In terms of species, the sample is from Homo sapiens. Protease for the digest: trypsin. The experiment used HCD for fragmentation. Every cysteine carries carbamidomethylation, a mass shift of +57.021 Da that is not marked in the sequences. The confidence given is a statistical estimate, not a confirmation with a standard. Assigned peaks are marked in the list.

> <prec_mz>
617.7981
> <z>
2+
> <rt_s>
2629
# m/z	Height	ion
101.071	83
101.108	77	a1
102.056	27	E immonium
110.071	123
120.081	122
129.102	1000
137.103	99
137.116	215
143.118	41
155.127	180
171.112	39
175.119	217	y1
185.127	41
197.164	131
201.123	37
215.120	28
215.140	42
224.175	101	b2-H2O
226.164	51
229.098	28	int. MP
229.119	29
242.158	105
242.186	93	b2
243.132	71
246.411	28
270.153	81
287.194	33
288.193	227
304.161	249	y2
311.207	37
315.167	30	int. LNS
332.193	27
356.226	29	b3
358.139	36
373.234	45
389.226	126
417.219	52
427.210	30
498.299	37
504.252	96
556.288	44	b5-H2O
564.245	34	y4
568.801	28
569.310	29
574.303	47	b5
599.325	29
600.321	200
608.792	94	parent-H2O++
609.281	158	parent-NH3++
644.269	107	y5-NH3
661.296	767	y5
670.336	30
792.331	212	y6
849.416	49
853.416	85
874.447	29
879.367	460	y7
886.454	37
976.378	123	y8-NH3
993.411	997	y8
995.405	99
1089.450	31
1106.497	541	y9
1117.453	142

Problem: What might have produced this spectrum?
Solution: KLNSMPMEER
Est. probability: 0.99

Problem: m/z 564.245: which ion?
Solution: For m/z 564.245, the assignment is y4: the last 4 residues (MEER), charge 1+.

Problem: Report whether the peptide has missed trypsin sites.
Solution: n = 1; after K1.